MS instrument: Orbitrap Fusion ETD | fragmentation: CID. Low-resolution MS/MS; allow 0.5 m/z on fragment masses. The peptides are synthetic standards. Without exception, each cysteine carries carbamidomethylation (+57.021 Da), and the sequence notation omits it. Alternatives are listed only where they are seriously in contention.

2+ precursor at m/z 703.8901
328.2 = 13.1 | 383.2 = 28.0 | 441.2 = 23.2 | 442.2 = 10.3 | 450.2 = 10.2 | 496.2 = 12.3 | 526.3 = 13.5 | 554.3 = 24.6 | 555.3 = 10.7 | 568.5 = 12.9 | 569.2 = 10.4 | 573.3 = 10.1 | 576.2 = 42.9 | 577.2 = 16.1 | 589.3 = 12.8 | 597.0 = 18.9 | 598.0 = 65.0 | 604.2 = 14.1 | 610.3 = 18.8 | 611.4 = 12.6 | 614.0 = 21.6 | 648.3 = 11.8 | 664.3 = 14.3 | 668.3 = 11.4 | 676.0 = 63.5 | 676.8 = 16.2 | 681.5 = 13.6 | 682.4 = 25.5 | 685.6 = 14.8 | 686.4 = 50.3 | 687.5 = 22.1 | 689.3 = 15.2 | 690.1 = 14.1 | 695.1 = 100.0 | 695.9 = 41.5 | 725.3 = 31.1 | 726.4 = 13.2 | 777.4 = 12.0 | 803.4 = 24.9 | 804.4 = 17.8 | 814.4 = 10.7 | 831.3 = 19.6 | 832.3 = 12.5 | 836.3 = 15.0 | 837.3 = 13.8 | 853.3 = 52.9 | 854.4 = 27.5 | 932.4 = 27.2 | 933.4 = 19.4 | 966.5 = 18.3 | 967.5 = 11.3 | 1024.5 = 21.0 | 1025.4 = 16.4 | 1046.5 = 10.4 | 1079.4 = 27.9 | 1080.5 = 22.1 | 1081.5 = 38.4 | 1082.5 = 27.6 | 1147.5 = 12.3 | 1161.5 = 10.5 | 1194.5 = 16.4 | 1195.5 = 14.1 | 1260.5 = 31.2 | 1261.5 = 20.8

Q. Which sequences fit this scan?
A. VLLDIQDNINIH (good)

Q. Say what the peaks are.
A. {"383.2": "y3", "441.2": "b4", "496.2": "y4", "526.3": "a5", "554.3": "b5", "555.3": "b5 13C", "598.0": "y10^2", "610.3": "y5", "664.3": "b6-H2O", "682.4": "b6", "695.1": "parent-H2O^2", "725.3": "y6", "726.4": "y6 13C", "836.3": "y7-NH3", "853.3": "y7", "854.4": "y7 13C", "966.5": "y8", "967.5": "y8 13C", "1024.5": "b9", "1025.4": "b9 13C", "1081.5": "y9", "1082.5": "y9 13C", "1194.5": "y10", "1195.5": "y10 13C"}

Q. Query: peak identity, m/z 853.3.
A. The peak at m/z 853.3 belongs to y7, i.e. the last 7 residues (QDNINIH), charge 1+.

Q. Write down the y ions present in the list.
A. y3, y4, y5, y6, y7, y8, y9 and y10.

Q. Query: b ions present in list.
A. b4, b5, b6 and b9.